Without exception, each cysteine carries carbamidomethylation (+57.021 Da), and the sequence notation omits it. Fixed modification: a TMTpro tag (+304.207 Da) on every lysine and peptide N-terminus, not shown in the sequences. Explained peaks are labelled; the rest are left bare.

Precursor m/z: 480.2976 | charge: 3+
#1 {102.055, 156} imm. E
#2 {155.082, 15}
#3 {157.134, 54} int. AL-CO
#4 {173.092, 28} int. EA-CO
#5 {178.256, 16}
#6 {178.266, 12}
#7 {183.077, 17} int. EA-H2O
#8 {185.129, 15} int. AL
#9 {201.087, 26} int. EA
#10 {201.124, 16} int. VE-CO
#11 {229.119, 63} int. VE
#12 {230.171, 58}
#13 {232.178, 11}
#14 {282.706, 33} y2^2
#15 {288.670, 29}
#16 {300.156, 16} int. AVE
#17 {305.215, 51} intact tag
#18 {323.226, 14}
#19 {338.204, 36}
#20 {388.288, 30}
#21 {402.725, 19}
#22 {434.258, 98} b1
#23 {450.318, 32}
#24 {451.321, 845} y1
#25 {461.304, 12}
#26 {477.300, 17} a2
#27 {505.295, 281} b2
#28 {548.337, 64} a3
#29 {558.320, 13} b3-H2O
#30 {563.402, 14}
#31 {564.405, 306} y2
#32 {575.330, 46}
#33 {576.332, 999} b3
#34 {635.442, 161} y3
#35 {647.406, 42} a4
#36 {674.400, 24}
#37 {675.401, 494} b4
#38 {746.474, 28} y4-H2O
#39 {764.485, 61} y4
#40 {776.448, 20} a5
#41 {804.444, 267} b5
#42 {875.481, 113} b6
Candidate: EAAVEALK, very high, 99%
PTMs: only the fixed ones
Formula: C52[13C]14H113N11[15N]4O19
Theoretical neutral mass: 1437.8688 Da
Share of listed intensity explained: 92%
Bonds covered: 7 of 7
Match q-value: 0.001
Taxon: Mus musculus

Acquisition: This sample is of Mus musculus origin. Sample conditions: material: heart. The peptides result from digestion with trypsin. Fragment spectra were generated by HCD and measured on Orbitrap Fusion Lumos.